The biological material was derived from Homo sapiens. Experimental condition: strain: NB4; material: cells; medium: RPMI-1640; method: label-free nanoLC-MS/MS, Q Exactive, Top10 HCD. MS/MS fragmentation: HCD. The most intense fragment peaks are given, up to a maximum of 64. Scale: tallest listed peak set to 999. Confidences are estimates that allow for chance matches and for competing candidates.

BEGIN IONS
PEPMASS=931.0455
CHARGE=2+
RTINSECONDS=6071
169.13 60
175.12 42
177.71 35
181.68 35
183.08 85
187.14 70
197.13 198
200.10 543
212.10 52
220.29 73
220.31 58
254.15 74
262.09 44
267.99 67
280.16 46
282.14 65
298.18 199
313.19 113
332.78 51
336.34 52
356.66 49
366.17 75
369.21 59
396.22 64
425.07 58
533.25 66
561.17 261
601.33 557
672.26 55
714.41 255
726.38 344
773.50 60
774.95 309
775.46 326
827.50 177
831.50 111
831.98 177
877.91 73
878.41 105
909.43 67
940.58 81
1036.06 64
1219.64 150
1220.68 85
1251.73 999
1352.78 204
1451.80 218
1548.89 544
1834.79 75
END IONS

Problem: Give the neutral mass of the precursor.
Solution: The calculation (m/z − 1.00728) × 2 returns 1860.076 Da.

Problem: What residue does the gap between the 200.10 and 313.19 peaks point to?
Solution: With a residue mass of 113.08, leucine or isoleucine (L/I) matches the gap of 113.09.

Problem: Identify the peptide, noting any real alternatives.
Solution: AQLPVTPDVLIIPSELR
Conf.: 99%

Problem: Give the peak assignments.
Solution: int. PV-CO at 169.13; y1+ at 175.12; b2-NH3+ at 183.08; int. PV at 197.13; b2+ at 200.10; int. PVT-H2O at 280.16; int. PVT at 298.18; b3+ at 313.19; y5+ at 601.33; y6+ at 714.41; y14++ at 774.95; y14++ isotope at 775.46; y7+ at 827.50; y15++ at 831.50; y8+ at 940.58; y11+ at 1251.73; y12+ at 1352.78; y14+ at 1548.89

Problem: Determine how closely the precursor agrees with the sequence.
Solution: The m/z should be 931.0433 in theory, so the error is +2.4 ppm.

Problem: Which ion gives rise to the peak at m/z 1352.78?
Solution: m/z 1352.78 is labelled y12+, which refers to the last 12 residues (TPDVLIIPSELR), charge 1+.